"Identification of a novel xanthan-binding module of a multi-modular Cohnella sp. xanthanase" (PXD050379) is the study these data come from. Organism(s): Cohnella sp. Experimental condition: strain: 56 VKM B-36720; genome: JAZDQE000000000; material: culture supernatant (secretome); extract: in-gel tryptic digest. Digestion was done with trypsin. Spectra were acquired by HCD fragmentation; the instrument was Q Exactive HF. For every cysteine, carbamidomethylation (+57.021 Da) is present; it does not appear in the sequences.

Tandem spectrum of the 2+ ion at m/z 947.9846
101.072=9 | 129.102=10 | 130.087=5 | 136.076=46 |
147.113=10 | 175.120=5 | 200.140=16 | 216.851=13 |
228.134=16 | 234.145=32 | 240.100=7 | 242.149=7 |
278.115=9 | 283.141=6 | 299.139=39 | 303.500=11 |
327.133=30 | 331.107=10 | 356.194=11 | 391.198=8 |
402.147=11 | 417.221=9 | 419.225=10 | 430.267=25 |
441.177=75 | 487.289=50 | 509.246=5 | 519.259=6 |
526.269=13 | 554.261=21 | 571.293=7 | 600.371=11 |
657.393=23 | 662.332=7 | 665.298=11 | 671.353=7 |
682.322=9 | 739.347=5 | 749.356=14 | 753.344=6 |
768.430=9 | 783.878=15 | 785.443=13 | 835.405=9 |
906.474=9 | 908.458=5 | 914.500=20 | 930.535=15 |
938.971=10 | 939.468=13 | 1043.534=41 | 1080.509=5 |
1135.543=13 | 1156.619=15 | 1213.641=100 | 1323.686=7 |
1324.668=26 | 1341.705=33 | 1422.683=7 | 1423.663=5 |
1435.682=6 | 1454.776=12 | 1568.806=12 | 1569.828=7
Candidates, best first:
* YYNLQGLEEQGLGPVSK | 99%
Modifications: none
Precursor error: +3.9 ppm
Precursor neutral mass: 1893.955 Da
Annotation: 1213.641 y12, 441.177 b3, 487.289 y5, 136.076 imm Y, 1043.534 y10, 299.139 a2, 1341.705 y13, 234.145 y2, 327.133 b2, 1324.668 y13-NH3, 430.267 y4, 657.393 y7, 554.261 b4, 914.500 y9, 228.134 internal NL, 200.140 internal NL-CO, 1156.619 y11, 939.468 parent-NH3 2+, 526.269 a4, 785.443 y8, 1454.776 y14, 1568.806 y15, 665.298 b5-NH3, 356.194 internal NLQ, 600.371 y6, 147.113 y1, 938.971 parent-H2O 2+, 129.102 y1-H2O, 278.115 internal YN, 835.405 b7-NH3, 768.430 y8-NH3, 101.072 imm Q, 682.322 b5, 391.198 internal YNL, 671.353 y13 2+, 1323.686 y13-H2O, 242.149 internal LQ, 519.259 internal YNLQ, 739.347 b6, 130.087 y1-NH3